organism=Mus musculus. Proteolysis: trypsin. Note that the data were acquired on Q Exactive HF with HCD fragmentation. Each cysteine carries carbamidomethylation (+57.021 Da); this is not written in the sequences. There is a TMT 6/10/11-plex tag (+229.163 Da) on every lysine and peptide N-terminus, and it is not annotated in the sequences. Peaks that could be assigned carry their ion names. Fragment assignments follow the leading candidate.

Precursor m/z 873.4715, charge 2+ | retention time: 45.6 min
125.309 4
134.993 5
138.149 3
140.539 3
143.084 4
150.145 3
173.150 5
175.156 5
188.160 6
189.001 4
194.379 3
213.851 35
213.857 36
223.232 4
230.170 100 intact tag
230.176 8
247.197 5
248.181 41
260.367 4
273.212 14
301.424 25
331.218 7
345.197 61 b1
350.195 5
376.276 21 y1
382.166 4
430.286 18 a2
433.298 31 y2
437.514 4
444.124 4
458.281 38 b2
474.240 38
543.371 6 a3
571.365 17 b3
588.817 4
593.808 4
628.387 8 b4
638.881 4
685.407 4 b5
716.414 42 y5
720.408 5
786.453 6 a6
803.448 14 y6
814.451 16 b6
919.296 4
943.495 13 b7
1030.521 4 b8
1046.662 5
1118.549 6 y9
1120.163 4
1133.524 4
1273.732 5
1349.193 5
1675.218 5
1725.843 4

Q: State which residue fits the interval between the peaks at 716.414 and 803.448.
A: The gap is 87.034, which matches serine (S), residue mass 87.032.

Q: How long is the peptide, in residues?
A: 13 amino acid residues.

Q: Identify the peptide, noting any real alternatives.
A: DLLGGEESPGEGK
Match probability: 0.99

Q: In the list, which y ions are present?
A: y1, y2, y5, y6 and y9.

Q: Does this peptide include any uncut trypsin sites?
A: No missed sites.

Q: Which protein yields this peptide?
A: Cerebellar degeneration-related protein 2-like (Cdr2l, A2A6T1), residues 400 to 412.